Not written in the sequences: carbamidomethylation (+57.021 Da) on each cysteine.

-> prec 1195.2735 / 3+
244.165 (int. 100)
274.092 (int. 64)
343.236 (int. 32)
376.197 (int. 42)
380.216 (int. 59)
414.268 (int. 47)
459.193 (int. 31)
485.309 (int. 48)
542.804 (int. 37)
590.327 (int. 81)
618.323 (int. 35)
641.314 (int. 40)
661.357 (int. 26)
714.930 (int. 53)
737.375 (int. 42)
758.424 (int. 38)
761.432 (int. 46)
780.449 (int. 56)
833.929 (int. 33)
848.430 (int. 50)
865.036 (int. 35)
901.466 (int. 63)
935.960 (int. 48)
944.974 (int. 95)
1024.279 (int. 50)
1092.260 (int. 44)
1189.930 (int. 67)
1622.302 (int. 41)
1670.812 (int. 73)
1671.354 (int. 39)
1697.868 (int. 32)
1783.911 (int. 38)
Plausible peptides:
1) TPGNLQTTNVQATFTNLSPNTFTDFIFQAAVPK (30%)
2) TPGNLQTTNVQATFTNLSPNTFTDFLFQAAVPK (30%)
3) another sequence or form (40%)
The sequence fits with Ile and with Leu.
Measured neutral mass: 3582.799 Da
Fragment matches, assuming the first: 244.165 y2, 343.236 y3, 414.268 y4, 485.309 y5, 848.430 y15^2, 1670.812 b16-H2O, 1783.911 b17-H2O

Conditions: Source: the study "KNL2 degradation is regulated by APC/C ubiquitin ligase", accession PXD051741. Origin (species): Arabidopsis thaliana. Sample conditions: extract: IgG bead affinity purification, in-gel tryptic digest. The protease used was trypsin. Tandem mass spectra were obtained on maXis.